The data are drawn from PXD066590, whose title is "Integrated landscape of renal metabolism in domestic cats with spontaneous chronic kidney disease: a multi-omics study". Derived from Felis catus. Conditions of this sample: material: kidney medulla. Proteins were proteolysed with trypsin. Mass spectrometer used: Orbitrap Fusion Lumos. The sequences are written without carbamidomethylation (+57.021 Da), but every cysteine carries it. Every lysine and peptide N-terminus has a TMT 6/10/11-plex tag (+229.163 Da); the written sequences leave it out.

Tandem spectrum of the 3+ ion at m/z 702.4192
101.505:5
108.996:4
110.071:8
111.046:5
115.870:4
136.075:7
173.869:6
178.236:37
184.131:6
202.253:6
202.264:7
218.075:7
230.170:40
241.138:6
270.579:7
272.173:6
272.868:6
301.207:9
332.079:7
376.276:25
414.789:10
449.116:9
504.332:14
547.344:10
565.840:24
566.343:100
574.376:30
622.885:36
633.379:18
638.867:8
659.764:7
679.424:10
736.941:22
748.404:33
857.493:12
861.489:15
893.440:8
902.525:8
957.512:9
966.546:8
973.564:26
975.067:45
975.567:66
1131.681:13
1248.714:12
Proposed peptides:
#1 KGALTSDIIDEQK (prob. 99%)
Elemental formula: C84[13C]12H164N19[15N]3O29
Calculated mass: 2104.2348 Da
Mass error: +0.5 ppm
Cleavages seen: 7 of 12
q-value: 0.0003
Protein match: N-ribosyldihydronicotinamide:quinone dehydrogenase 2 (NQO2, A0ABI7XUE5)
Location: 130-142
Residues the ladder does not order: K1-L4, T5-D7
Fragment annotation: 230.170 = tag ion; 376.276 = y1; 414.789 = b4++; 504.332 = y2; 566.343 = b7++; 622.885 = b8++; 633.379 = y3; 679.424 = b9++; 736.941 = b10++; 748.404 = y4; 861.489 = y5; 1131.681 = b7